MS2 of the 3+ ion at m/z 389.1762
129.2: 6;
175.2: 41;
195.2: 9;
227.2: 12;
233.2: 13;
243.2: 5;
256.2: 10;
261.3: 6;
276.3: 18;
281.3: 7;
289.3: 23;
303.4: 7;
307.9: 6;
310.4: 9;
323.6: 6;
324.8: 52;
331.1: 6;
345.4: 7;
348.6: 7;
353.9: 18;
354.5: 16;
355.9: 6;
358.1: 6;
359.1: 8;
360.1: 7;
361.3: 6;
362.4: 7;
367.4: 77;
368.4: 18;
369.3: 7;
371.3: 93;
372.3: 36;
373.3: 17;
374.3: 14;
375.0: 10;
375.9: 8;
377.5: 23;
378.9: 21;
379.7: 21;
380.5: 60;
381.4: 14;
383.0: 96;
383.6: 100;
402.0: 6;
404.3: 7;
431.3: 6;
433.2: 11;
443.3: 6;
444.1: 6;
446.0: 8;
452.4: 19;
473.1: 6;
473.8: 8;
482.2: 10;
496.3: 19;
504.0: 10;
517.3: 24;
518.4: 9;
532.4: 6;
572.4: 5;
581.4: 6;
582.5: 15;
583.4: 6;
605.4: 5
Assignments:
175.2,y1
281.3,y4++
324.8,y5++
367.4,b6++
371.3,b3
433.2,y3
496.3,b8++
605.4,b5
Suggested sequence: EQLM[Oxidation]SQEER
Probability: 45%
Precursor neutral mass: 1164.507 Da

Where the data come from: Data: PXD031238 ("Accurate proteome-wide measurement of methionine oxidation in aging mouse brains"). The sample was prepared from Mus musculus. Sample conditions: strain: C57BL/6; material: brain cortex. Enzyme used for proteolysis: trypsin. Mass spectrometer Orbitrap Fusion Lumos, fragmentation CID. Fragments were measured at unit resolution, so match them within 0.5 m/z.